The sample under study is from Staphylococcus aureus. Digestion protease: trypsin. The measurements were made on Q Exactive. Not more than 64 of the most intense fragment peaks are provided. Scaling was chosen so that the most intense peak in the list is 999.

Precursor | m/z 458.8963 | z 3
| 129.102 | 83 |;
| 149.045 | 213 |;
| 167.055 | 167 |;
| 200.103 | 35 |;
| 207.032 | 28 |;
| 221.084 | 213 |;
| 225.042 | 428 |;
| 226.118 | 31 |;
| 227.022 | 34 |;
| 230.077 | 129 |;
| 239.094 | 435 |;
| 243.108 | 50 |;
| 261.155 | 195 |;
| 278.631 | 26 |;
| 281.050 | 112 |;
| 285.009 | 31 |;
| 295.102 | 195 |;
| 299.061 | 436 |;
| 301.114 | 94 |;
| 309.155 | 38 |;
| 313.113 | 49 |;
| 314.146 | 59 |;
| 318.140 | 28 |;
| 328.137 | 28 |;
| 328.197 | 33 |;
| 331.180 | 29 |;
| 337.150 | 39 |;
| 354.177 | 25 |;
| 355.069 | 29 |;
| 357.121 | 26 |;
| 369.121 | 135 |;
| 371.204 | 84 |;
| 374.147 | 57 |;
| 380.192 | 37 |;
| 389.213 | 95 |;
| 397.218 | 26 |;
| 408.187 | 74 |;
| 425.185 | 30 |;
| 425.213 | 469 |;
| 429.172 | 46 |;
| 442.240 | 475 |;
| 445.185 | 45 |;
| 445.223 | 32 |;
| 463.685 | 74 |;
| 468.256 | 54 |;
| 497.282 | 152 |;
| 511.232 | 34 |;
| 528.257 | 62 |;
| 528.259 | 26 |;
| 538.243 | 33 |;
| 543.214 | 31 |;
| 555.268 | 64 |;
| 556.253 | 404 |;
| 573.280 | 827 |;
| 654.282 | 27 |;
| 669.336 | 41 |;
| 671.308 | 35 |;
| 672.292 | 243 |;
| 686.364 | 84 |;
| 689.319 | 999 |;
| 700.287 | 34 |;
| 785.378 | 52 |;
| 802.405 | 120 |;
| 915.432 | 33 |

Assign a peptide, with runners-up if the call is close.
KAQNMINDAQNK (0.99)

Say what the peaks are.
689.319	y6
573.280	b5
442.240	b4
425.213	b4-NH3
556.253	b5-NH3
672.292	y6-NH3
261.155	y2
230.077	int ND
802.405	y7
389.213	y3
301.114	int NDA
686.364	b6
371.204	y3-H2O
129.102	y1-H2O
555.268	b5-H2O
314.146	int AQN
374.147	int QNM
785.378	y7-NH3
243.108	int QN
429.172	int NDAQ
445.185	int AQNM
669.336	b6-NH3
200.103	int AQ
671.308	y6-H2O
328.197	b3
915.432	b8
278.631	b5-NH3++

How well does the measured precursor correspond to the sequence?
Calc. m/z 458.8980, error -3.7 ppm.